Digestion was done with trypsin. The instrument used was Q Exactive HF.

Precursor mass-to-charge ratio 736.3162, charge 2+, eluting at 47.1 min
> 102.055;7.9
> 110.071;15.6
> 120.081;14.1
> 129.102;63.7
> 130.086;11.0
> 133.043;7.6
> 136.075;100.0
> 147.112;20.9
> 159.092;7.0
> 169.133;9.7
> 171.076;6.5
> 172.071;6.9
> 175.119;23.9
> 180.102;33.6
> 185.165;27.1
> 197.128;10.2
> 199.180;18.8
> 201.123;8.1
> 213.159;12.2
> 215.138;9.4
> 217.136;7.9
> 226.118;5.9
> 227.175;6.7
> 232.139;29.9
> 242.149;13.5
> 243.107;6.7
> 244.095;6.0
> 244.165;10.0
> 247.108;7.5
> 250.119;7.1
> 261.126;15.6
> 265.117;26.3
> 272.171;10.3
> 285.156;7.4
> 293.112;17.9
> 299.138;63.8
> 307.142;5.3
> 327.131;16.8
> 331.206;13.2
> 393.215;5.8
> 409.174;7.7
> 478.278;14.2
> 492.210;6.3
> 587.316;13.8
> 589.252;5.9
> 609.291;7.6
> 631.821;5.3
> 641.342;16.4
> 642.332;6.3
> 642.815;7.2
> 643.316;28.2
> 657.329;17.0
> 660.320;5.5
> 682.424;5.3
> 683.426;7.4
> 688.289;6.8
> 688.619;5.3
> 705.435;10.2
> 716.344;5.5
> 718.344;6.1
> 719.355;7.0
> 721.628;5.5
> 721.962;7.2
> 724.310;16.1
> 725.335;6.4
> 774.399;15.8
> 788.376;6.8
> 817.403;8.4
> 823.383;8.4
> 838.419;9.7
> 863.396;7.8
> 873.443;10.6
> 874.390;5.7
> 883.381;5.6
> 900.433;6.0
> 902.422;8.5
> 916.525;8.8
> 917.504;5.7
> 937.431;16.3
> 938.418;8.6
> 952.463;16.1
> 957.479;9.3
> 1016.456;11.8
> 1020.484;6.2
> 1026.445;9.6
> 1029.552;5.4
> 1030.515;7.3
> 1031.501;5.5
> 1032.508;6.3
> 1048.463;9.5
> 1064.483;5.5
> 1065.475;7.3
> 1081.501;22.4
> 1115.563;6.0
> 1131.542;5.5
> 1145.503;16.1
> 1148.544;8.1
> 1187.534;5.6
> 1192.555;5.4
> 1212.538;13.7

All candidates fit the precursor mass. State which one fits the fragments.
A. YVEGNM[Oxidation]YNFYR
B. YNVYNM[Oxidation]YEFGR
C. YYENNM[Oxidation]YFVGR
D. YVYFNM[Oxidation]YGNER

Answer: C

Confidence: 99%
Interpreted peaks:
- 102.055: E immonium
- 120.081: F immonium
- 136.075: Y immonium
- 175.119: y_1
- 232.139: y_2
- 299.138: a_2
- 327.131: b_2
- 331.206: y_3
- 478.278: y_4
- 641.342: y_5
- 788.376: y_6
- 838.419: y_7-CH4SO
- 902.422: y_7
- 952.463: y_8-CH4SO
- 1016.456: y_8
- 1081.501: y_9-CH4SO
- 1145.503: y_9